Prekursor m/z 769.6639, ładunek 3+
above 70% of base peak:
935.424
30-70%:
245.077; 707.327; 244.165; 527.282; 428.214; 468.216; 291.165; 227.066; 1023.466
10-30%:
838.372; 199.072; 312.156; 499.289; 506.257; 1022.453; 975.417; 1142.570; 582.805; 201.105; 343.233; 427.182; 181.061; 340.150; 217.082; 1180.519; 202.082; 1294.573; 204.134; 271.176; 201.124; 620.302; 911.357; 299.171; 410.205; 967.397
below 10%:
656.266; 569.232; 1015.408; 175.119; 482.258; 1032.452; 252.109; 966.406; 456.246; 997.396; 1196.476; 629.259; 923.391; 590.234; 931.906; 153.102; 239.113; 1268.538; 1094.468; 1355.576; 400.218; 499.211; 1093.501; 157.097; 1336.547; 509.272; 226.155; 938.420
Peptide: EDISNSETHNSASPMSNSQSGK
Chance of being right: 0.99
Modified residues: none
Elemental formula: C89H143N29O41S
Calculated mass: 2305.9717 Da
Precursor mass error: -0.8 ppm
Matched intensity: 53%
Bonds covered: 14 of 21
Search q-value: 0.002
Taxon: Ruegeria pomeroyi
Specificity: one end was not made by the enzyme
Order not fixed by the main ion series: E1-D2, N5-H9, S18-Q19, G21-K22
Fragment assignments:
201.124  IS internal
202.082  SN internal
204.134  y2+
217.082  a2+
227.066  b2-H2O+
239.113  TH internal
245.077  b2+
252.109  HN internal
291.165  y3+
340.150  b3-H2O+
427.182  b4-H2O+
468.216  y9++
506.257  y5+
620.302  y6+
707.327  y7+
838.372  y8+
923.391  y18-NH3++
931.906  y18++
935.424  y9+
966.406  y19-H2O++
975.417  y19++
1022.453  y10+
1093.501  y11+
1180.519  y12+
1196.476  b11-H2O+
1294.573  y13+

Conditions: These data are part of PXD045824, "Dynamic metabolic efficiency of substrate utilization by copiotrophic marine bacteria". Species in the dataset: Alteromonas macleodii and Ruegeria pomeroyi DSS-3. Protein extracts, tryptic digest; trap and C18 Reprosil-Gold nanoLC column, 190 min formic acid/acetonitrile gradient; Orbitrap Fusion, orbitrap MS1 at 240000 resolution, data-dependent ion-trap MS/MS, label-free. The sample: strain: DSS-3; material: cells; medium: acetate. Enzyme used for proteolysis: trypsin. The measurements were made on Orbitrap Fusion.